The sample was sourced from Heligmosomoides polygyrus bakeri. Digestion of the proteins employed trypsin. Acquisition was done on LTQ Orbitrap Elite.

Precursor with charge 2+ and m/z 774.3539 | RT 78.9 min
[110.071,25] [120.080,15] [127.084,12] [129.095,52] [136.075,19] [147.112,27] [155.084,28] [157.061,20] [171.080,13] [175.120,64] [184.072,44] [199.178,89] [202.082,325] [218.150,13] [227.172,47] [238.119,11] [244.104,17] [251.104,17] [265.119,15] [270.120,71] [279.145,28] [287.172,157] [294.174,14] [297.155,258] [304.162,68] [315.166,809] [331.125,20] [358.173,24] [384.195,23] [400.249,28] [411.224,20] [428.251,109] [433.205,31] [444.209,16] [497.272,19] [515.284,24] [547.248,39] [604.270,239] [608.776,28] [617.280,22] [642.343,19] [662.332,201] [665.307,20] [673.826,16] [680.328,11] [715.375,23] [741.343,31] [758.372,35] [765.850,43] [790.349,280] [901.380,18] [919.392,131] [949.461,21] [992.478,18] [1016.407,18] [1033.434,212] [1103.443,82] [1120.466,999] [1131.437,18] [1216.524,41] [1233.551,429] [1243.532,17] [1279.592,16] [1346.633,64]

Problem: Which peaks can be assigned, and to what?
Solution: 175.120 [y1] | 304.162 [y2] | 433.205 [y3] | 547.248 [y4] | 604.270 [y5] | 790.349 [y6] | 919.392 [y7] | 1033.434 [y8] | 1120.466 [y9] | 1233.551 [y10] | 617.280 [y10(2+)] | 1346.633 [y11] | 673.826 [y11(2+)] | 202.082 [b2] | 315.166 [b3] | 428.251 [b4] | 515.284 [b5] | 758.372 [b7] | 901.380 [y7-H2O] | 1016.407 [y8-NH3] | 1103.443 [y9-NH3] | 1216.524 [y10-NH3] | 665.307 [y11-NH3(2+)] | 184.072 [b2-H2O] | 297.155 [b3-H2O] | 411.224 [b4-NH3] | 497.272 [b5-H2O] | 741.343 [b7-NH3] | 287.172 [a3] | 765.850 [precursor-NH3(2+)] | 331.125 [int. SNE] | 444.209 [int. ISNE]

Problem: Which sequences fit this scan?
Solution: NSLISNEWGNEER
Reliability: very likely

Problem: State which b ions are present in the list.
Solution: b2, b3, b4, b5 and b7.

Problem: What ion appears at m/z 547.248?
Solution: The peak at m/z 547.248 belongs to y4, i.e. the last 4 residues (NEER), charge 1+.